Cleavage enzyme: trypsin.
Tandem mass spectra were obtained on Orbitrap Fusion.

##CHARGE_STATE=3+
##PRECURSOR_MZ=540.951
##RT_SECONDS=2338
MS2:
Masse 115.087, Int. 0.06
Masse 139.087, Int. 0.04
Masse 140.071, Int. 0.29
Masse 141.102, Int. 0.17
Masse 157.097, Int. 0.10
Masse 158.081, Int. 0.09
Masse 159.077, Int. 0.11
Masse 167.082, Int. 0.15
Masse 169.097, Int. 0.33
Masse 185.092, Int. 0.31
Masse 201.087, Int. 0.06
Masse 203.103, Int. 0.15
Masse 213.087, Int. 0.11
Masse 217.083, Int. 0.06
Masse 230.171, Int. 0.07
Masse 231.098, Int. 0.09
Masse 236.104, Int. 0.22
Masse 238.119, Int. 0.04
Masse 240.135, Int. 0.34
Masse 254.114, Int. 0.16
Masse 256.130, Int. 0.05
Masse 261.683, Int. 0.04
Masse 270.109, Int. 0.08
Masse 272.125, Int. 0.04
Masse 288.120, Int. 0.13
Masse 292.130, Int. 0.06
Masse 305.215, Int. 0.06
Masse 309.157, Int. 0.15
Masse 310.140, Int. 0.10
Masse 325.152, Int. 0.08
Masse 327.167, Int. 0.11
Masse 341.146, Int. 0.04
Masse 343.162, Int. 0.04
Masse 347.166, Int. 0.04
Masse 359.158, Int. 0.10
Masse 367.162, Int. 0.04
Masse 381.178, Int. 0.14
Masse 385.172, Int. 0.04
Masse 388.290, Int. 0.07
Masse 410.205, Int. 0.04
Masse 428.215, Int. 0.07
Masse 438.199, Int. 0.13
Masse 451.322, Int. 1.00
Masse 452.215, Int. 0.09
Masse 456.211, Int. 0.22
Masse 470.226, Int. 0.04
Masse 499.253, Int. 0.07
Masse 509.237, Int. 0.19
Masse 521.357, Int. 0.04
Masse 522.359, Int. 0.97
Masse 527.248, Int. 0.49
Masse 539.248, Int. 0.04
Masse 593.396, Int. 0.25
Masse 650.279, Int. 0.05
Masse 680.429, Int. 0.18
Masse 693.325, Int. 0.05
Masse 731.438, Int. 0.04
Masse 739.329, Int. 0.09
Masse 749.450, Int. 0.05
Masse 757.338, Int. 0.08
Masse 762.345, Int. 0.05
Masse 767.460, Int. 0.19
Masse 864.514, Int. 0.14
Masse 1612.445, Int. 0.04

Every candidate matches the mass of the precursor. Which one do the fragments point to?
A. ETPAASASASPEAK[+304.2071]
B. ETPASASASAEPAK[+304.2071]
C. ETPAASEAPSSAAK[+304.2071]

C fits best. Match counts for b and y ions: 5 for A, 4 for B and 10 for C.

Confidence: very high, 99%
Fragment annotation: 451.322 -> y1; 522.359 -> y2; 527.248 -> int(PAASEA); 240.135 -> int(PAA); 169.097 -> int(PA); 185.092 -> int(PS); 593.396 -> y3; 456.211 -> int(PAASE); 767.460 -> y5; 680.429 -> y4; 141.102 -> int(PA-CO); 254.114 -> int(PSS-H2O); 203.103 -> a2; 167.082 -> int(PS-H2O); 864.514 -> y6; 381.178 -> b4-H2O; 288.120 -> int(ASE); 327.167 -> int(PAAS); 159.077 -> int(AS); 213.087 -> b2-H2O; 359.158 -> int(AASE); 157.097 -> int(PS-CO); 310.140 -> b3-H2O; 231.098 -> b2; 739.329 -> b8-H2O; 452.215 -> b5-H2O; 270.109 -> int(ASE-H2O); 757.338 -> b8; 305.215 -> cleaved tag; 217.083 -> int(SE); 201.087 -> int(EA); 749.450 -> y5-H2O; 256.130 -> int(APS); 343.162 -> int(APSS); 238.119 -> int(APS-H2O); 385.172 -> int(SEAP); 470.226 -> b5; 261.683 -> y2++; 539.248 -> b6-H2O; 272.125 -> int(PSS)